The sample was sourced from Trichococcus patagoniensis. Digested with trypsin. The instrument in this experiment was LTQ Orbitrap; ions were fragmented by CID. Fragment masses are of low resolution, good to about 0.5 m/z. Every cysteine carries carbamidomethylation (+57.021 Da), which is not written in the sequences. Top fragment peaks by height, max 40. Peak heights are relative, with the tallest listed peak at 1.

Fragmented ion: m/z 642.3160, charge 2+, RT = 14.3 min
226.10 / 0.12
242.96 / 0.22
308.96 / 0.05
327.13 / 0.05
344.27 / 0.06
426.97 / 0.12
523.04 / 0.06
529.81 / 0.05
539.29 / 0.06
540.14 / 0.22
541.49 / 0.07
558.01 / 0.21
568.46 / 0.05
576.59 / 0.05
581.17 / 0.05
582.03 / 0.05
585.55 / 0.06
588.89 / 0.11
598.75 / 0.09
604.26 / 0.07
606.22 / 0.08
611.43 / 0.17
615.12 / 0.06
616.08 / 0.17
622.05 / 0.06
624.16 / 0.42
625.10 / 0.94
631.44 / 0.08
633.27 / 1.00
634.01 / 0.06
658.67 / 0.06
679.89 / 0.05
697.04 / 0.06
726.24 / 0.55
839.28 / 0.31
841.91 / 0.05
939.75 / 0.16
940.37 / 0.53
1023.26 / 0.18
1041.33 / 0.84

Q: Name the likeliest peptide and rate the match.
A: NQTTITGYNSGK
Conf.: 0.99
Alternatives: nothing close

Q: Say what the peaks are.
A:
- b2-NH3, 226.10
- b2, 242.96
- b3-NH3, 327.13
- b4-H2O, 426.97
- b5-H2O, 540.14
- b5, 558.01
- y6, 625.10
- p-H2O++, 633.27
- y7, 726.24
- y8, 839.28
- y9, 940.37
- y10, 1041.33

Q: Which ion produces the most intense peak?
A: m/z 633.27 is labelled p-H2O++, which refers to the whole peptide after loss of water.